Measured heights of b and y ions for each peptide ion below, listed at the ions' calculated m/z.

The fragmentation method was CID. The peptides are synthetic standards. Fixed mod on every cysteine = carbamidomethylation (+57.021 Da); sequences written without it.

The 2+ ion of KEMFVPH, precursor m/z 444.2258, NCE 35
(156.0768 310) y1
(253.1295 999) y2
(258.1448 90) b2
(315.6570 20) y5(2+)
(352.1979 140) y3
(366.6911 10) b6(2+)
(380.1783 50) y6(2+)
(389.1853 80) b3
(499.2664 140) y4
(536.2537 80) b4
(630.3068 519) y5
(635.3221 659) b5
(732.3749 300) b6
(759.3494 699) y6

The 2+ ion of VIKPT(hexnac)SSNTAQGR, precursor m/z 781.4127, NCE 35
(341.2547 50) b3
(360.1990 20) y3
(431.2361 20) y4
(438.3075 10) b4
(532.2838 20) y5
(611.2889 20) y10(2+)
(646.3267 30) y6
(675.3364 999) y11(2+)
(694.3568 10) b12(2+)
(731.8784 70) y12(2+)
(733.3588 140) y7
(742.4345 10) b5
(820.3907 70) y8
(1124.5178 20) y9
(1131.5892 10) b9
(1221.5706 969) y10
(1330.6849 20) b11
(1349.6655 50) y11

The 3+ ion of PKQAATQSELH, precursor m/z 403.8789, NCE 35
(156.0768 60) y1
(226.1550 60) b2
(243.1214 20) y4(2+)
(248.6475 20) b5(2+)
(269.1608 110) y2
(299.1714 40) b6(2+)
(307.1506 50) y5(2+)
(354.2136 160) b3
(357.6745 130) y6(2+)
(363.2007 90) b7(2+)
(393.1931 10) y7(2+)
(398.2034 999) y3
(425.2507 20) b4
(471.2380 100) b9(2+)
(485.2354 350) y4
(492.7409 20) y9(2+)
(496.2878 90) b5
(527.7800 30) b10(2+)
(556.7884 60) y10(2+)
(597.3355 70) b6
(613.2940 80) y5
(714.3417 40) y6

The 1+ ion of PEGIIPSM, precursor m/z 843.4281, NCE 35
(284.1241 160) b3
(334.1431 110) y3
(397.2082 390) b4
(447.2272 100) y4
(510.2922 999) b5
(607.3450 50) b6
(694.3770 100) b7

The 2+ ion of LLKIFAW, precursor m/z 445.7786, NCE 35
(205.0972 290) y1
(227.1754 300) b2
(276.1343 150) y2
(332.6945 10) y5(2+)
(343.7336 40) b6(2+)
(355.2704 50) b3
(389.2365 50) y6(2+)
(423.2027 190) y3
(468.3544 80) b4
(536.2867 20) y4
(615.4229 130) b5
(664.3817 999) y5
(686.4600 450) b6
(777.4658 100) y6

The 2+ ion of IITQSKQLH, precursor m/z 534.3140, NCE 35
(156.0768 40) y1
(227.1754 70) b2
(328.2231 20) b3
(421.2299 549) y7(2+)
(456.2816 200) b4
(456.7793 80) b8(2+)
(477.7720 40) y8(2+)
(525.3143 999) y4
(543.3137 20) b5
(612.3464 100) y5
(671.4086 30) b6
(740.4050 60) y6
(841.4526 230) y7
(912.5513 160) b8

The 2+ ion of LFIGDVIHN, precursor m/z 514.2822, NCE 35
(261.1598 549) b2
(270.1197 50) y2
(374.2438 150) b3
(383.2037 60) y3
(384.2060 100) y7(2+)
(431.2653 60) b4
(448.2554 40) b8(2+)
(457.7402 60) y8(2+)
(482.2722 130) y4
(546.2922 50) b5
(597.2991 50) y5
(645.3607 20) b6
(654.3206 480) y6
(758.4447 30) b7
(767.4046 999) y7
(895.5036 40) b8
(914.4730 30) y8

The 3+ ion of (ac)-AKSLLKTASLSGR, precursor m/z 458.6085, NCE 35
(175.1190 30) y1
(232.1404 30) y2
(242.1499 80) b2
(260.1479 20) y5(2+)
(319.1725 250) y3
(329.1819 60) b3
(346.1903 30) y7(2+)
(392.7500 50) b7(2+)
(410.2378 120) y8(2+)
(428.2686 60) b8(2+)
(432.2565 210) y4
(442.2660 120) b4
(466.7798 60) y9(2+)
(471.7846 10) b9(2+)
(519.2885 420) y5
(523.3218 210) y10(2+)
(528.3266 20) b10(2+)
(555.3501 110) b5
(566.8379 999) y11(2+)
(571.8426 30) b11(2+)
(590.3256 220) y6
(630.8853 50) y12(2+)
(683.4450 230) b6
(691.3734 230) y7
(819.4683 10) y8

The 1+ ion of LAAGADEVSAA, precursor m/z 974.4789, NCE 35
(499.2511 40) b6
(628.2937 120) b7
(719.3206 70) y8
(727.3621 589) b8
(790.3577 160) y9
(814.3941 350) b9
(885.4312 999) b10

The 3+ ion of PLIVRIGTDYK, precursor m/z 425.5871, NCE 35
(147.1128 10) y1
(211.1441 110) b2
(292.1397 40) y5(2+)
(310.1761 500) y2
(324.2282 30) b3
(346.7445 10) b6(2+)
(476.2665 60) y8(2+)
(483.2926 999) b9(2+)
(532.8086 290) y9(2+)
(564.8242 10) b10(2+)
(579.3977 10) b5
(589.3506 180) y10(2+)

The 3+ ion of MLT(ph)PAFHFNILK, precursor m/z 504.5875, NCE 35
(244.1656 30) y4(2+)
(245.1318 120) b2
(260.1969 10) y2
(386.2292 50) y6(2+)
(426.1458 220) b3
(439.6852 50) b7(2+)
(459.7634 80) y7(2+)
(487.3239 80) y4
(495.2820 320) y8(2+)
(513.2194 10) b8(2+)
(543.8083 999) y9(2+)
(570.2408 10) b9(2+)
(594.2357 20) b5
(626.7828 60) b10(2+)
(634.3923 410) y5
(683.3249 30) b11(2+)
(690.8574 929) y11(2+)
(771.4512 20) y6
(918.5196 40) y7
(1086.6095 20) y9

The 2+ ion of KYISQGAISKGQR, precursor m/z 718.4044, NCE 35
(292.1656 46) b2
(303.1775 31) y2
(344.7086 15) y6(2+)
(360.1990 215) y3
(405.2496 154) b3
(408.7379 15) y8(2+)
(472.7672 31) y9(2+)
(474.7611 92) b9(2+)
(488.2939 169) y4
(492.2816 61) b4
(516.2833 184) y10(2+)
(567.3193 61) b11(2+)
(572.8253 569) y11(2+)
(575.3260 599) y5
(620.3402 169) b5
(631.3486 31) b12(2+)
(654.3569 922) y12(2+)
(677.3617 138) b6
(688.4100 415) y6
(748.3988 77) b7
(759.4471 154) y7
(816.4686 799) y8
(861.4828 292) b8
(944.5272 277) y9
(948.5149 92) b9
(1031.5592 999) y10
(1076.6099 184) b10
(1133.6313 15) b11
(1144.6433 338) y11
(1261.6899 92) b12
(1307.7067 123) y12